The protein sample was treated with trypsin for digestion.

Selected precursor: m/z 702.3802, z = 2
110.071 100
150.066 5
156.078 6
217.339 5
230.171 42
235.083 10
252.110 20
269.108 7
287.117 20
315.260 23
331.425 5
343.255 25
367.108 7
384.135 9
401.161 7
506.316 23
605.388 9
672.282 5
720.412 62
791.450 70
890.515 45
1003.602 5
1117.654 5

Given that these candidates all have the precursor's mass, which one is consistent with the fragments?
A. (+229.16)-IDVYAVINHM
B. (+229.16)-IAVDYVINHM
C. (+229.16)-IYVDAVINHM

Candidate C: (+229.16)-IYVDAVINHM.

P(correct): 0.99
Labelled peaks: H immonium = 110.07 | intact tag = 230.17 | internal NH = 252.11 | y2-H2O = 269.11 | y2 = 287.12 | a1 = 315.26 | b1 = 343.26 | y3-NH3 = 384.14 | y3 = 401.16 | b2 = 506.32 | b3 = 605.39 | b4 = 720.41 | b5 = 791.45 | b6 = 890.52 | b7 = 1003.60 | b8 = 1117.65